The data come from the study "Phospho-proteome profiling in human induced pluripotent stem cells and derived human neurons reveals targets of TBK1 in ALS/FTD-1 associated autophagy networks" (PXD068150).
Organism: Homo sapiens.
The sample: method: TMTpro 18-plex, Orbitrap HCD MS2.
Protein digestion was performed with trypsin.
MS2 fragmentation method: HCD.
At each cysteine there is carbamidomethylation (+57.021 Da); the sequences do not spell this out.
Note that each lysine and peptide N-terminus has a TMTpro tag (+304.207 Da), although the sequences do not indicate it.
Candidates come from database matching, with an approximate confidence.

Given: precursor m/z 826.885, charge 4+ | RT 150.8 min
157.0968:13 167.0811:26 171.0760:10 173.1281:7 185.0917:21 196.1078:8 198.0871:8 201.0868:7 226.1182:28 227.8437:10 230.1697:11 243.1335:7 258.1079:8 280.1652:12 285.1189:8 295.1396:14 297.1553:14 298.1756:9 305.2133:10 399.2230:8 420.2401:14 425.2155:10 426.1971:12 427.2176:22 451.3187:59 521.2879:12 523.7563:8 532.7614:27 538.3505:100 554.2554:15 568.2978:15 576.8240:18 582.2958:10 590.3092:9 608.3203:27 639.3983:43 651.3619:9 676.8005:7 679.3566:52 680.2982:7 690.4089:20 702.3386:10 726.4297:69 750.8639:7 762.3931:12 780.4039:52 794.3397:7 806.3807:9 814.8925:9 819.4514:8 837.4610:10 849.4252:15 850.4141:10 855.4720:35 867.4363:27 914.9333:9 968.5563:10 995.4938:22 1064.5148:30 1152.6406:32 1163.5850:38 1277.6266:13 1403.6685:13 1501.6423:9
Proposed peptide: DTSATSQS(ph)VNGS(ph)PQAEQPSLESTSK (99%)
Mods: phosphorylation on S8 and phosphorylation on S12 | Molecular formula: C117[13C]14H218N32[15N]4O58P2 | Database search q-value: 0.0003 | Protein's organism: Homo sapiens
Fragment assignments: 157.0968 [int. PS-CO], 167.0811 [int. PS-H2O], 185.0917 [int. PS], 201.0868 [int. AE], 226.1182 [int. PQ], 243.1335 [int. LE], 258.1079 [int. EQ], 280.1652 [int. PSL-H2O], 297.1553 [int. PQA], 298.1756 [int. PSL], 305.2133 [cleaved tag], 420.2401 [b1], 426.1971 [int. PQAE], 427.2176 [int. PSLE], 451.3187 [y1], 521.2879 [b2], 538.3505 [y2], 554.2554 [int. PQAEQ], 576.8240 [y8(2+)], 590.3092 [b3-H2O], 608.3203 [b3], 639.3983 [y3], 651.3619 [a4], 679.3566 [b4], 726.4297 [y4], 762.3931 [b5-H2O], 780.4039 [b5], 837.4610 [y5-H2O], 849.4252 [b6-H2O], 855.4720 [y5], 867.4363 [b6], 968.5563 [y6], 995.4938 [b7], 1064.5148 [b8-H3PO4], 1152.6406 [y8], 1163.5850 [b9-H3PO4], 1277.6266 [b10-H3PO4], 1501.6423 [b12-H3PO4]